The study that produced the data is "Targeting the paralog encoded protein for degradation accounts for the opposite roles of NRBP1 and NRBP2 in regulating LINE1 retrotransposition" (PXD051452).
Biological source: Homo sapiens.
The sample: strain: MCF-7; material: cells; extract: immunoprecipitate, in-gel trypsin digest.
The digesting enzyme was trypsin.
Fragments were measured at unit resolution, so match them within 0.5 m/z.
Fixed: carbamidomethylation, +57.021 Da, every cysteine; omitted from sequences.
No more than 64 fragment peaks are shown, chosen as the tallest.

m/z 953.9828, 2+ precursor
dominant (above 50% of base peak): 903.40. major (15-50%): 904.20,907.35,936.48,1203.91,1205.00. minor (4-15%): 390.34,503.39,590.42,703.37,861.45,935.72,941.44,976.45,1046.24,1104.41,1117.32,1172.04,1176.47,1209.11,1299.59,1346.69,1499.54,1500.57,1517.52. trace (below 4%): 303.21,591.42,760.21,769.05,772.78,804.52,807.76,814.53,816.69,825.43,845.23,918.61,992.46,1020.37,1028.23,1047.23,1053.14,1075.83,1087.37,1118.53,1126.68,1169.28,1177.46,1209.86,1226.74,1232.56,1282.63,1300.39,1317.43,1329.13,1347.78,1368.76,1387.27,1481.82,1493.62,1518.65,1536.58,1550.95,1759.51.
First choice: GSLLW[Trp->Kynurenin]NQQDGTLSLSQR
Certainty: 90%
Other possibilities: n/a
PTMs: oxidation to kynurenine on W5
Precursor error: -1.8 ppm
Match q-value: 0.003
Source protein: ER membrane protein complex subunit 10 (EMC10, Q5UCC4)
Observed mass: 1905.951 Da
Peak assignments:
mz,ion
303.21,y2
390.34,y3
503.39,y4
590.42,y5
703.37,y6
804.52,y7
861.45,y8
976.45,y9
1104.41,y10
1232.56,y11
1346.69,y12
1536.58,y13
769.05,y13^2
1317.43,b12
1299.59,b12-H2O
903.40,a8
1176.47,a11
591.42,y5 M+1
1347.78,y12 M+1